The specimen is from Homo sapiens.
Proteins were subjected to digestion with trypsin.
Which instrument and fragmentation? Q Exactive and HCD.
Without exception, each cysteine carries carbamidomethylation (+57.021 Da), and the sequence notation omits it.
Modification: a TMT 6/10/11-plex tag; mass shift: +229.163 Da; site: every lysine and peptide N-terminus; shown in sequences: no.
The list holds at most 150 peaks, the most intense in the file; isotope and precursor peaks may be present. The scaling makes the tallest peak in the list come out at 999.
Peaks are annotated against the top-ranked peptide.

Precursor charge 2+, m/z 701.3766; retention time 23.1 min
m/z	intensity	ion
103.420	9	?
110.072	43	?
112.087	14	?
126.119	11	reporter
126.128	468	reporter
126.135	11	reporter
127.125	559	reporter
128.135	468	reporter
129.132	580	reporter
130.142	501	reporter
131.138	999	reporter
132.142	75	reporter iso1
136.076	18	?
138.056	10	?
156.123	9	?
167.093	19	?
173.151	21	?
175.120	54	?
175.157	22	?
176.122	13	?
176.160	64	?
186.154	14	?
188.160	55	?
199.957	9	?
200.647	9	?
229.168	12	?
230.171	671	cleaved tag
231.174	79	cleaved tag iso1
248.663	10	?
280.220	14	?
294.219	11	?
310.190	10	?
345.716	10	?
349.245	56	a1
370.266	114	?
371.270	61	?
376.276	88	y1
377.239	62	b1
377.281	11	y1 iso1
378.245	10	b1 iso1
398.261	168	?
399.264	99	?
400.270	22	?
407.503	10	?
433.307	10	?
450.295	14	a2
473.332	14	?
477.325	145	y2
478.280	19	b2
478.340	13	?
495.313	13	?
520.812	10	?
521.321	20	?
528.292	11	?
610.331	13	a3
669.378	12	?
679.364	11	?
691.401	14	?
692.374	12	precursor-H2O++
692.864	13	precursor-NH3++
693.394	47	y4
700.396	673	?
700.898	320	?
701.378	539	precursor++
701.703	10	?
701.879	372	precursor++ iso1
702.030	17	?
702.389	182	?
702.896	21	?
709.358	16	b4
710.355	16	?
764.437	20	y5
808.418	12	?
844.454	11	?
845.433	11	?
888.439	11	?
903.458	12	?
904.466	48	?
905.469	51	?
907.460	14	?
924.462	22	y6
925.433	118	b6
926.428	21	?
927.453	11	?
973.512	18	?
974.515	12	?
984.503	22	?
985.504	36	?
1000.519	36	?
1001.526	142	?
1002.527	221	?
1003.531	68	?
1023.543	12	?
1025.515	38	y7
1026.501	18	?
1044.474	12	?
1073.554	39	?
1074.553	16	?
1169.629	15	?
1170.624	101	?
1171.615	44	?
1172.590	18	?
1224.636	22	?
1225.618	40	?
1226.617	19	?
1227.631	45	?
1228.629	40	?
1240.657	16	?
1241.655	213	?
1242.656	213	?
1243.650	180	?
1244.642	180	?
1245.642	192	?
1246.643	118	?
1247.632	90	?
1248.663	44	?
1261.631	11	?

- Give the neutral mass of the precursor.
  The value is 1400.739 Da, the product of (m/z − 1.00728) and 2.

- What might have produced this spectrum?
  FTCATDTK [99%]